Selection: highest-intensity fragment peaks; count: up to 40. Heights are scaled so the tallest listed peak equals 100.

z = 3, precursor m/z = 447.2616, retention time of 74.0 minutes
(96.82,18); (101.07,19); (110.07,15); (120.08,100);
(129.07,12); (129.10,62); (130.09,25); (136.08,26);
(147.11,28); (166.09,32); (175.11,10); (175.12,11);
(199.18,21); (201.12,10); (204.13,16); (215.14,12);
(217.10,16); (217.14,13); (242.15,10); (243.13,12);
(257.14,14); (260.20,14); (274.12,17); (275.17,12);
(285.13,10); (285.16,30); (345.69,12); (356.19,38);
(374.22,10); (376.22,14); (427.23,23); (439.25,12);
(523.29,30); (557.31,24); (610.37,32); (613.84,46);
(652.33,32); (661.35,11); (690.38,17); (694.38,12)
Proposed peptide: LLRPQASDAQLK
Confidence: very likely
Lower-ranked matches: none found
PTMs: none; Elemental formula: C58H102N18O18; Calculated monoisotopic mass: 1338.7619 Da; Precursor neutral mass: 1338.763 Da; Order not shown by the fragments: R3-A6, S7-Q10
Assignments: 147.11 = y(1), 260.20 = y(2), 661.35 = y(6), 557.31 = y(10)++, 613.84 = y(11)++, 129.10 = y(1)-H2O, 130.09 = y(1)-NH3, 199.18 = a(2), 101.07 = imm(Q)

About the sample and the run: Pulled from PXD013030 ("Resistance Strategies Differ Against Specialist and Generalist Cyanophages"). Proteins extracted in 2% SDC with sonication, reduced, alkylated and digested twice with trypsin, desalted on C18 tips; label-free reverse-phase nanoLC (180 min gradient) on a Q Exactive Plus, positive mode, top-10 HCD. Recorded for this sample: organism: Synechococcus; treatment: cyanophage infection. Digestion was done with trypsin. Fragmented using HCD.